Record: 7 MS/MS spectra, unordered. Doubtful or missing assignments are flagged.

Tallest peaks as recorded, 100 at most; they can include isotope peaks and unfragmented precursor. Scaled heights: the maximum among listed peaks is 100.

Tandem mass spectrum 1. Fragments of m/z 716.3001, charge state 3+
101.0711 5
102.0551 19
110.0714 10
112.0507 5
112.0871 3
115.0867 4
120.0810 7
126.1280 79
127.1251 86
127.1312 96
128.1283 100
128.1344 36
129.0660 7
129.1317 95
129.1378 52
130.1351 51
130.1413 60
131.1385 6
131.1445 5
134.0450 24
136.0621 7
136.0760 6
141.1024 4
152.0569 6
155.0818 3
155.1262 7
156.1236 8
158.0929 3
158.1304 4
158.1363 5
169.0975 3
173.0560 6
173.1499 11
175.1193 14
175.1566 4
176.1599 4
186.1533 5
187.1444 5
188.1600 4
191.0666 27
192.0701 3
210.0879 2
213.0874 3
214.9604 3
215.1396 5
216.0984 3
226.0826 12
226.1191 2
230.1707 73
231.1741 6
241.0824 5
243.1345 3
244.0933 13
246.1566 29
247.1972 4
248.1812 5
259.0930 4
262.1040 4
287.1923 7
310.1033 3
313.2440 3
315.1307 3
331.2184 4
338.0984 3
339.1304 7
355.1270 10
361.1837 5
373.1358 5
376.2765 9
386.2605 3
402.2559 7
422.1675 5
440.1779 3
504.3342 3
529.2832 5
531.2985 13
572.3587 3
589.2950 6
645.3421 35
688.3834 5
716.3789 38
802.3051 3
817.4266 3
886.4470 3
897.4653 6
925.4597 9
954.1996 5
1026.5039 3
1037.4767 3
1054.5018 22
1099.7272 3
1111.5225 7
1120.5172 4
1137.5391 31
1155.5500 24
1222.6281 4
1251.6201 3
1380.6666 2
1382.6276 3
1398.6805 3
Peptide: (+229.16)-TAENATSGET(+79.97)LEENEAGD (prob. 55%); alternatively (+229.16)-TAENATS(+79.97)GETLEENEAGD (prob. 35%)
Ion assignments for the leading candidate: y(1) +D 134.0450, y(2) +G 191.0666, y(3) +A 262.1040, b(1) +(+229.16)-T 331.2184, b(2) +A 402.2559, b(3) +E 531.2985, b(4) +N 645.3421, b(6) +AT 817.4266, y(2)-H2O 173.0560, y(3)-H2O 244.0933, y(4)-H2O 373.1358, b(7)-H2O 886.4470, int AEN 315.1307, imm E 102.0551, intact tag 230.1707, reporter ion 126.1280, reporter ion 127.1251, reporter ion 127.1312, reporter ion 128.1283, reporter ion 128.1344, reporter ion 129.1317, reporter ion 129.1378, reporter ion 130.1351, reporter ion 130.1413, reporter ion 131.1385, reporter ion 131.1445, y(2) isotope 192.0701, intact tag isotope 231.1741

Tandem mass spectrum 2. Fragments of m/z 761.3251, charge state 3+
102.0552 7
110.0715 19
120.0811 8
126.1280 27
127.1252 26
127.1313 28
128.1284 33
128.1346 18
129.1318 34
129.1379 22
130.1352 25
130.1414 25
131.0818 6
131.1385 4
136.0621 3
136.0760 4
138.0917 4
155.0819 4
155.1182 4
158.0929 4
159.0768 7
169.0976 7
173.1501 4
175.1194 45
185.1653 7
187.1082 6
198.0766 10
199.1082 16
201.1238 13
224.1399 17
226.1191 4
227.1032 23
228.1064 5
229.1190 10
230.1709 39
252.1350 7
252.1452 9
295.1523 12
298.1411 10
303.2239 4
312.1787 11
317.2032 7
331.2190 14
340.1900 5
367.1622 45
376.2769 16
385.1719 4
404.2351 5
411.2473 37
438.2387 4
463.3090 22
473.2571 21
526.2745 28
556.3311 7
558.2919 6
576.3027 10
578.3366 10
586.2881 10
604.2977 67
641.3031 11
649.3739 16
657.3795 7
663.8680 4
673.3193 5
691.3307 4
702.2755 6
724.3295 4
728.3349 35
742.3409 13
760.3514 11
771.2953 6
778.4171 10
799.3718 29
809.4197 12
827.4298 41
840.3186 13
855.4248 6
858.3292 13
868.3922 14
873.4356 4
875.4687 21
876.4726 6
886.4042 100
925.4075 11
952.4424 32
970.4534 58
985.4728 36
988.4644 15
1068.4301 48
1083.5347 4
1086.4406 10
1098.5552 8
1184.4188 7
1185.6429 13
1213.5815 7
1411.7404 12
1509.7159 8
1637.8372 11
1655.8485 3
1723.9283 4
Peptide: (+229.16)-SSS(+79.97)MSS(+79.97)IDLVSASDDVHR (prob. 95%)
Mods: a TMT 6/10/11-plex tag on the N-terminus, phosphorylation on S3 and phosphorylation on S6
Calculated mass: 2280.9538 Da
Backbone bonds with an ion: 14 of 17
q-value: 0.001
Ion assignments: y(1) +R 175.1194, y(2) +H 312.1787, y(3) +V 411.2473, y(4) +D 526.2745, y(5) +D 641.3031, y(6) +S 728.3349, y(7) +A 799.3718, y(8) +S 886.4042, y(9) +V 985.4728, y(10) +L 1098.5552, y(11) +D 1213.5815, b(1) +(+229.16)-S 317.2032, b(2) +S 404.2351, b(4) +S(+79.97)M 702.2755, b(8) 1184.4188, y(1)-NH3 158.0929, y(2)-NH3 295.1523, y(8)-H2O 868.3922, b(3)-H3PO4 473.2571, b(4)-H3PO4 604.2977, b(5)-H3PO4 691.3307, b(5)-H2O 771.2953, b(6)-H3PO4 858.3292, b(8)-H3PO4 1086.4406, int SA-CO 131.0818, int SA 159.0768, int VS-H2O 169.0976, int VS 187.1082, int ID-CO 201.1238, int ID 229.1190, imm H 110.0715, intact tag 230.1709, reporter ion 126.1280, reporter ion 127.1252, reporter ion 127.1313, reporter ion 128.1284, reporter ion 128.1346, reporter ion 129.1318, reporter ion 129.1379, reporter ion 130.1352, reporter ion 130.1414, reporter ion 131.1385

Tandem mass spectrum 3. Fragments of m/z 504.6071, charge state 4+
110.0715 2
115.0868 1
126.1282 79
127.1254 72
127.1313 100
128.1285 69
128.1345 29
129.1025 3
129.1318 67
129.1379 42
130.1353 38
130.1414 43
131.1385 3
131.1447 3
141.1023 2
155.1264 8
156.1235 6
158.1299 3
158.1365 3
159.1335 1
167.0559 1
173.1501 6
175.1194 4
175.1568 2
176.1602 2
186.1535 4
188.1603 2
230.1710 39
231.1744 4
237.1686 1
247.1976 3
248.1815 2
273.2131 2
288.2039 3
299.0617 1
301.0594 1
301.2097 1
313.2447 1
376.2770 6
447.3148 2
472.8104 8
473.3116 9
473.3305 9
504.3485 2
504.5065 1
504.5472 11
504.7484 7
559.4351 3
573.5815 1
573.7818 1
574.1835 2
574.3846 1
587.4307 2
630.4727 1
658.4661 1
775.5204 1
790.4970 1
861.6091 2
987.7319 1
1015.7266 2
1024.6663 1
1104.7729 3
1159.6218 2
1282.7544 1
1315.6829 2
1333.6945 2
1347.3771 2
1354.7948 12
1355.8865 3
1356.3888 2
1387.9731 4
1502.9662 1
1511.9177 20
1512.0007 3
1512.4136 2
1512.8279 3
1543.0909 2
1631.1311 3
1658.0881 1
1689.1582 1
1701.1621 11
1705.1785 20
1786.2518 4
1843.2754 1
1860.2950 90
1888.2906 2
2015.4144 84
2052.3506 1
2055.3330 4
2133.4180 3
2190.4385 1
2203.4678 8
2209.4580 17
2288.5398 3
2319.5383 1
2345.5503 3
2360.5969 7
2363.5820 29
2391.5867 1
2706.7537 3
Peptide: (+229.16)-K(+229.16)AK(+229.16)VAK(+229.16)PK(+229.16) (prob. 90%)
Mods: a TMT 6/10/11-plex tag on the N-terminus, a TMT 6/10/11-plex tag on K1, a TMT 6/10/11-plex tag on K3, a TMT 6/10/11-plex tag on K6 and a TMT 6/10/11-plex tag on K8
Calculated mass: 2014.4005 Da
Backbone bonds with an ion: 5 of 7
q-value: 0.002
Ion assignments: y(1) +K(+229.16) 376.2770, y(2) +P 473.3305, y(2)^2 237.1686, b(1) +(+229.16)-K(+229.16) 587.4307, b(2) +A 658.4661, b(3) +K(+229.16) 1015.7266, b(6) +VAK(+229.16) 1543.0909, a(1) 559.4351, a(2) 630.4727, a(3) 987.7319, precursor 2015.4144, intact tag 230.1710, reporter ion 126.1282, reporter ion 127.1254, reporter ion 127.1313, reporter ion 128.1285, reporter ion 128.1345, reporter ion 129.1318, reporter ion 129.1379, reporter ion 130.1353, reporter ion 130.1414, reporter ion 131.1385, reporter ion 131.1447, intact tag isotope 231.1744

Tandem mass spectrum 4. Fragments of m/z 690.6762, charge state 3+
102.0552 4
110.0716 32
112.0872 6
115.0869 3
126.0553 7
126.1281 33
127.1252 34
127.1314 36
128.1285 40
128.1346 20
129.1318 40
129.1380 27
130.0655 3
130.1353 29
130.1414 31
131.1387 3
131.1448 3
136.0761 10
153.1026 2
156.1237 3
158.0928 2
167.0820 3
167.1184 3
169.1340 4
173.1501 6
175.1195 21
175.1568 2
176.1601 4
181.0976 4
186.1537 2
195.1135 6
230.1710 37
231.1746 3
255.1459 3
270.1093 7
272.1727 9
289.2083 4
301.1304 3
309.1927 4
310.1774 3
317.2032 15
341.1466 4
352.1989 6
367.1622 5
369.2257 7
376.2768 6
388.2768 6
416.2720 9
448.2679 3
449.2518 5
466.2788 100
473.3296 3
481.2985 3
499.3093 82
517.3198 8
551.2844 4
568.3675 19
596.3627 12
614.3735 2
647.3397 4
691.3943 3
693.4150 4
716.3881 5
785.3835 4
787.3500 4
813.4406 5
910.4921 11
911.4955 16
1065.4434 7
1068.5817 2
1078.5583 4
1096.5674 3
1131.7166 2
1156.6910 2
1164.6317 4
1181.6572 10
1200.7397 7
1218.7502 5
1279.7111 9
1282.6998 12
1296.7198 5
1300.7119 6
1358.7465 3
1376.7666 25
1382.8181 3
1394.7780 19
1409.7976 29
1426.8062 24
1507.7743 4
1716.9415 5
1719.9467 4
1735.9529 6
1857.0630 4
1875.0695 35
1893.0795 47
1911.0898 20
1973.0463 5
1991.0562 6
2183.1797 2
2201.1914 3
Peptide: (+229.16)-SVT(+79.97)PPPPPRGQT(+79.97)PPPR (prob. 99%)
Mods: a TMT 6/10/11-plex tag on the N-terminus, phosphorylation on T3 and phosphorylation on T12
Calculated mass: 2069.0063 Da
Backbone bonds with an ion: 6 of 15
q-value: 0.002
Ion assignments: y(1) +R 175.1195, y(2) +P 272.1727, y(3) +P 369.2257, y(4) +P 466.2788, b(1) +(+229.16)-S 317.2032, b(2) +V 416.2720, y(1)-NH3 158.0928, y(2)-NH3 255.1459, y(3)-NH3 352.1989, y(4)-H2O 448.2679, y(4)-NH3 449.2518, y(11)-H3PO4 1181.6572, b(3)-H3PO4 499.3093, b(4)-H3PO4 596.3627, b(5)-H3PO4 693.4150, a(1) 289.2083, a(2) 388.2768, imm R-NH3 112.0872, intact tag 230.1710, reporter ion 126.1281, reporter ion 127.1252, reporter ion 127.1314, reporter ion 128.1285, reporter ion 128.1346, reporter ion 129.1318, reporter ion 129.1380, reporter ion 130.1353, reporter ion 130.1414, reporter ion 131.1387, reporter ion 131.1448, intact tag isotope 231.1746

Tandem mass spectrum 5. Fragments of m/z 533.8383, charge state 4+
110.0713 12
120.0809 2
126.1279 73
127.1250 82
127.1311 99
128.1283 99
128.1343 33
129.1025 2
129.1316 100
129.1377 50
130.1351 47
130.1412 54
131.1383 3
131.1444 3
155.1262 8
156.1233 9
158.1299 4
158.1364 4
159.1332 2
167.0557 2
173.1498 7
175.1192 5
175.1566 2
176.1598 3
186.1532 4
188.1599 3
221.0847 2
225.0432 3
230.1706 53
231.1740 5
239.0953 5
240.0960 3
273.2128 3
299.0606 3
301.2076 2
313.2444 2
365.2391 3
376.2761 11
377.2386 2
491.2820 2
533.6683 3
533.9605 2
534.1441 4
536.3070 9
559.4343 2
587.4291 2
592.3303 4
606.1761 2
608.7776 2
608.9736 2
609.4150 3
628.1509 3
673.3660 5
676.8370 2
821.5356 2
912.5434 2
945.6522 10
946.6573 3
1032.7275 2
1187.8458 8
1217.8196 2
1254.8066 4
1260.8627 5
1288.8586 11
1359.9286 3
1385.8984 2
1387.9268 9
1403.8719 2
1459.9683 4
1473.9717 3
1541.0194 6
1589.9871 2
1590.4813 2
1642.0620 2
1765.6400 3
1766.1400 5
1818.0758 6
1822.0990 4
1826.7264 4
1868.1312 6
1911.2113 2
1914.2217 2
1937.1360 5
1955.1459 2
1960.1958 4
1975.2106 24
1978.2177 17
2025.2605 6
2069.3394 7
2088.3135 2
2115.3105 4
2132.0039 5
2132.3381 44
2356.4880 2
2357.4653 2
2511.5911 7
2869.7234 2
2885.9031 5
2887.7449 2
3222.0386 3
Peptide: (+229.16)-FNTPQQPK(+229.16)K(+229.16)K(+229.16) (prob. 90%)
Mods: a TMT 6/10/11-plex tag on the N-terminus, a TMT 6/10/11-plex tag on K8, a TMT 6/10/11-plex tag on K9 and a TMT 6/10/11-plex tag on K10
Calculated mass: 2131.3289 Da
Backbone bonds with an ion: 5 of 9
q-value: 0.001
Ion assignments: y(1) +K(+229.16) 376.2761, y(4) +PK(+229.16)K(+229.16) 1187.8458, y(7) +PQQ 1541.0194, y(8) +T 1642.0620, y(8)^2 821.5356, b(1) +(+229.16)-F 377.2386, b(2) +N 491.2820, b(3) +T 592.3303, precursor 2132.3381, imm F 120.0809, intact tag 230.1706, reporter ion 126.1279, reporter ion 127.1250, reporter ion 127.1311, reporter ion 128.1283, reporter ion 128.1343, reporter ion 129.1316, reporter ion 129.1377, reporter ion 130.1351, reporter ion 130.1412, reporter ion 131.1383, reporter ion 131.1444, intact tag isotope 231.1740

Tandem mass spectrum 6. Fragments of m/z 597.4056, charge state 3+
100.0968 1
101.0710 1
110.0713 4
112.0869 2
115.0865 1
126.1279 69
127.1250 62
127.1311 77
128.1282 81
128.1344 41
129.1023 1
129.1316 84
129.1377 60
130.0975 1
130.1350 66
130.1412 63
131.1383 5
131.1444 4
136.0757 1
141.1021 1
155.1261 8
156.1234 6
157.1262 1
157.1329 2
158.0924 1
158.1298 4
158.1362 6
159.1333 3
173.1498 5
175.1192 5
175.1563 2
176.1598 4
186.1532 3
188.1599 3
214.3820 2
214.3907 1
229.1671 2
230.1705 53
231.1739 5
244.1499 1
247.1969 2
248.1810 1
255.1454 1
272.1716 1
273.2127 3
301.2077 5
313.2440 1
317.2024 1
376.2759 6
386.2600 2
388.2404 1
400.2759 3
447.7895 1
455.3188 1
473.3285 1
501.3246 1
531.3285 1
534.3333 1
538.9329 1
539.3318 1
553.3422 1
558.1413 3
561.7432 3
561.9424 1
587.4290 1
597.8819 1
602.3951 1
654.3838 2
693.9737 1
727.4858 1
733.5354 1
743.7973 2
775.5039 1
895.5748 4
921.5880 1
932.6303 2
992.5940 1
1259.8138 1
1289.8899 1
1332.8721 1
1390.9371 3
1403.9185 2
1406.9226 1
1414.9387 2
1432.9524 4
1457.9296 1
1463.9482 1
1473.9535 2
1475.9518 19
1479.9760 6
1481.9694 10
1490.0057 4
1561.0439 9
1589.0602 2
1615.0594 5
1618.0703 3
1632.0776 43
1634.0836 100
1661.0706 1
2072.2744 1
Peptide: (+229.16)-AVTK(+229.16)AQK(+229.16)K(+229.16) (prob. 90%)
Mods: a TMT 6/10/11-plex tag on the N-terminus, a TMT 6/10/11-plex tag on K4, a TMT 6/10/11-plex tag on K7 and a TMT 6/10/11-plex tag on K8
Calculated mass: 1789.1961 Da
Backbone bonds with an ion: 6 of 7
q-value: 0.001
Ion assignments: y(1) +K(+229.16) 376.2759, y(2) +K(+229.16) 733.5354, y(4) +AQ 932.6303, y(5) +K(+229.16) 1289.8899, y(6) +T 1390.9371, y(7) +V 1490.0057, b(1) +(+229.16)-A 301.2077, b(2) +V 400.2759, b(3) +T 501.3246, b(7) 1414.9387, a(1) 273.2127, a(3) 473.3285, imm Q 101.0710, intact tag 230.1705, reporter ion 126.1279, reporter ion 127.1250, reporter ion 127.1311, reporter ion 128.1282, reporter ion 128.1344, reporter ion 129.1316, reporter ion 129.1377, reporter ion 130.1350, reporter ion 130.1412, reporter ion 131.1383, reporter ion 131.1444, intact tag isotope 231.1739

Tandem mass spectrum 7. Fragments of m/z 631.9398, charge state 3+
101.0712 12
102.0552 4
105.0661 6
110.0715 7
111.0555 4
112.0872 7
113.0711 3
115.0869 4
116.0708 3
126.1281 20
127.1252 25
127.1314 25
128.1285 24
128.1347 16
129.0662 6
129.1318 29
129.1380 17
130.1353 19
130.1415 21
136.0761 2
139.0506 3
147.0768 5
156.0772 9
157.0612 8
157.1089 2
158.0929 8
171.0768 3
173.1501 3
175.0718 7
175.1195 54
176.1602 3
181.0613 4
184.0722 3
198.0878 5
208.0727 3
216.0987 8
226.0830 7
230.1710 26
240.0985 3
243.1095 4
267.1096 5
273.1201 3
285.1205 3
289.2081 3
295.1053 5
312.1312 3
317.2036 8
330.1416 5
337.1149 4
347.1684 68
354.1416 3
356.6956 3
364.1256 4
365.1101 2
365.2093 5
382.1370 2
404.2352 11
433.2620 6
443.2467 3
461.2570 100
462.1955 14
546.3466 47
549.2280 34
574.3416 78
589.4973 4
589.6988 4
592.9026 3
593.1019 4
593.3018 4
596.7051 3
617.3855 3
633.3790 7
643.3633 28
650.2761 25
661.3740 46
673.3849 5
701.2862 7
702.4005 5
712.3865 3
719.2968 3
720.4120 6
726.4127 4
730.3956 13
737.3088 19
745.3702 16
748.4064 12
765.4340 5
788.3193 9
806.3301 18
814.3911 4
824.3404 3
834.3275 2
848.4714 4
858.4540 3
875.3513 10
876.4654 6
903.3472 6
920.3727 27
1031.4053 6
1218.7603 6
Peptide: (+229.16)-SSGISSQNS(+79.97)STSDGDR (prob. 98%)
Mods: a TMT 6/10/11-plex tag on the N-terminus and phosphorylation on S9
Calculated mass: 1892.7952 Da
Backbone bonds with an ion: 13 of 15
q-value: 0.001
Ion assignments: y(1) +R 175.1195, y(3) +GD 347.1684, y(4) +D 462.1955, y(5) +S 549.2280, y(6) +T 650.2761, y(7) +S 737.3088, b(1) +(+229.16)-S 317.2036, b(2) +S 404.2352, b(3) +G 461.2570, b(4) +I 574.3416, b(5) +S 661.3740, b(6) +S 748.4064, b(7) +Q 876.4654, y(1)-H2O 157.1089, y(1)-NH3 158.0929, y(2)-NH3 273.1201, y(3)-NH3 330.1416, y(7)-H2O 719.2968, y(8)-H3PO4 806.3301, y(9)-H3PO4 920.3727, b(3)-H2O 443.2467, b(5)-H2O 643.3633, b(6)-H2O 730.3956, b(7)-H2O 858.4540, a(1) 289.2081, a(3) 433.2620, a(4) 546.3466, a(5) 633.3790, a(6) 720.4120, a(7) 848.4714, int SS-CO 147.0768, int SS-H2O 157.0612, int SS 175.0718, int SQ-H2O 198.0878, int SQ 216.0987, int QN 243.1095, imm Q 101.0712, imm R-NH3 112.0872, intact tag 230.1710, reporter ion 126.1281, reporter ion 127.1252, reporter ion 127.1314, reporter ion 128.1285, reporter ion 128.1347, reporter ion 129.1318, reporter ion 129.1380, reporter ion 130.1353, reporter ion 130.1415

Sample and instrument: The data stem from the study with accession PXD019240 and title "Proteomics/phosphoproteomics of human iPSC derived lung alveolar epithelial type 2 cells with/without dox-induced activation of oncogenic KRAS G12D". The sample was prepared from Homo sapiens. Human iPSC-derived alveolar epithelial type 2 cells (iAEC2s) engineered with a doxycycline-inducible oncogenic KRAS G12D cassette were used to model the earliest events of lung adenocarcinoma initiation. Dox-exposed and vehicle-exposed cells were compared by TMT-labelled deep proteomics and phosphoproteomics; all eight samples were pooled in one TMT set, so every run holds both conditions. enzyme=trypsin. Analysis was carried out on Q Exactive HF-X. Fragments with a clear isotope pattern were recalculated as singly charged ions.